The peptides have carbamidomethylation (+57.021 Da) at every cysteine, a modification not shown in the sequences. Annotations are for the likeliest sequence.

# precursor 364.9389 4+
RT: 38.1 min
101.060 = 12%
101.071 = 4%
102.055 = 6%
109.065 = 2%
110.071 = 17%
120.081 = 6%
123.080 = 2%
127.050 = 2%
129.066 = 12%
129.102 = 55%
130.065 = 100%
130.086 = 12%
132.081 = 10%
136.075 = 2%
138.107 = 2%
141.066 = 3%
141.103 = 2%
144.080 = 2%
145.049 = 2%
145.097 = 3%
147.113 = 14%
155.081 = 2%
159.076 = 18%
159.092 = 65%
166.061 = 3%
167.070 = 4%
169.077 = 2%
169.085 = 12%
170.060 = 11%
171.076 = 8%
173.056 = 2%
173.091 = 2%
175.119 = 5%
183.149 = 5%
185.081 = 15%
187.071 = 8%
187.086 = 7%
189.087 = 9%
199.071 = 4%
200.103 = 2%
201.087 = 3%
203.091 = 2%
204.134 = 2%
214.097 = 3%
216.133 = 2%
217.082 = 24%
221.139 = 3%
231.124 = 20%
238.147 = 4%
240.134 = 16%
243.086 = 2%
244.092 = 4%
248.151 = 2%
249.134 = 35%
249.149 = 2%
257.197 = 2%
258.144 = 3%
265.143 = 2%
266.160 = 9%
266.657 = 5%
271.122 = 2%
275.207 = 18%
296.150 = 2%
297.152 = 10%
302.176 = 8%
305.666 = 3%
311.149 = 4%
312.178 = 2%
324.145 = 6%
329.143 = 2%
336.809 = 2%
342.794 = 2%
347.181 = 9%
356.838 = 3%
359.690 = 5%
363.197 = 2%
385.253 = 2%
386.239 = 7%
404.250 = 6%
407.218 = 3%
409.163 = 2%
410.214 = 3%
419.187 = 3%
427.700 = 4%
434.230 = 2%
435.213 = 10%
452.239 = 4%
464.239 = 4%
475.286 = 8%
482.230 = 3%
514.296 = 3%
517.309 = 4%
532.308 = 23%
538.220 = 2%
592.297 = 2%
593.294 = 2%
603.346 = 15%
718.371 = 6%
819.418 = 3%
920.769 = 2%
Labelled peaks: 147.113: y1+, 275.207: y2+, 138.107: y2++, 404.250: y3+, 475.286: y4+, 238.147: y4++, 532.308: y5+, 266.657: y5++, 603.346: y6+, 302.176: y6++, 718.371: y7+, 359.690: y7++, 819.418: y8+, 410.214: y8++, 266.160: b2+, 452.239: b3+, 427.700: b6++, 129.102: y1-H2O+, 130.086: y1-NH3+, 257.197: y2-H2O+, 386.239: y3-H2O+, 514.296: y5-H2O+, 258.144: y5-NH3++, 248.151: b2-H2O+, 249.134: b2-NH3+, 434.230: b3-H2O+, 435.213: b3-NH3+, 311.149: b4-NH3++, 419.187: b6-NH3++, 200.103: int(AGA), 244.092: int(DAG), 329.143: int(AGAE), 102.055: immonium E, 110.071: immonium H, 159.092: immonium W
Suggested sequence: KHWWTDAGAEKK (confidence 99%)
Modifications: none; Calculated monoisotopic mass: 1455.7259 Da; Mass error: +0.4 ppm; Matched intensity: 46%; Backbone bonds with an ion: 10 of 11; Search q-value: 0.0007; Measured neutral mass: 1455.726 Da; Residues whose order the peaks leave open: K1-H2

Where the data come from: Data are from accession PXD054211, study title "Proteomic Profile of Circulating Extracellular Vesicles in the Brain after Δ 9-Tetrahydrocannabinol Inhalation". Species sampled: Rattus norvegicus. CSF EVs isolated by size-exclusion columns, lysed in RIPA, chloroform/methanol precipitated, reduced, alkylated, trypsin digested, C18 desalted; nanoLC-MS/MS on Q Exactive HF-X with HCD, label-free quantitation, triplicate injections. Sample details: strain: Wistar; material: cerebrospinal fluid extracellular vesicles; extract: size-exclusion EV isolation, RIPA lysis, tryptic digest. Cleavage enzyme: trypsin. The mass spectrometer was Q Exactive HF-X.